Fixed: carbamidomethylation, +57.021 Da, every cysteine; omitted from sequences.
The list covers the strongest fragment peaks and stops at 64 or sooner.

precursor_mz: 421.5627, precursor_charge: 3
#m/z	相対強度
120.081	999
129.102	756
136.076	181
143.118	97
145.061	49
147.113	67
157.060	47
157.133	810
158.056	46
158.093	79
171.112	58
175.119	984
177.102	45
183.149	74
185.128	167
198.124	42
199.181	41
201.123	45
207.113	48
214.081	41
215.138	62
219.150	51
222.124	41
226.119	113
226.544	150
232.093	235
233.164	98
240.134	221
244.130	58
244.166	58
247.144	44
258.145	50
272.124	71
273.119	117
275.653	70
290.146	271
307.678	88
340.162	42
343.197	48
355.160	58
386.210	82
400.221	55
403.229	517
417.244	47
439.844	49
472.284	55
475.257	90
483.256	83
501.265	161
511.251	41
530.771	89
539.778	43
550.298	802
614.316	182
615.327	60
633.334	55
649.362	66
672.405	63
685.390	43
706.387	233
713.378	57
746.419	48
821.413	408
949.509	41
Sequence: ALEKDGVFLDR
Reliability: tentative
Could also be: AIEKDGVFLDR - tentative
Mass alone cannot separate the I and L versions.
Observed mass: 1261.666 Da
Fragment matches for the leading candidate:
- 120.081: immonium F
- 157.133: a2
- 158.093: y1-NH3
- 175.119: y1
- 185.128: b2
- 219.150: VF-CO internal
- 240.134: EK-H2O internal
- 244.130: KD internal
- 247.144: VF internal
- 258.145: EK internal
- 272.124: DGV internal
- 273.119: y2-NH3
- 275.653: y4++
- 290.146: y2
- 400.221: KDGV internal
- 403.229: y3
- 475.257: y8++
- 530.771: y9-H2O++
- 539.778: y9++
- 550.298: y4
- 614.316: b6
- 649.362: y5
- 685.390: a7
- 706.387: y6
- 713.378: b7
- 821.413: y7
- 949.509: y8

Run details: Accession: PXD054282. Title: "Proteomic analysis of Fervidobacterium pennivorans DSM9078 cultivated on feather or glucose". Organism(s): Fervidobacterium pennivorans DSM 9078. Sample conditions: strain: DSM 9078; genome: CP003260. Protease used: trypsin. The instrument was Orbitrap Exploris 480.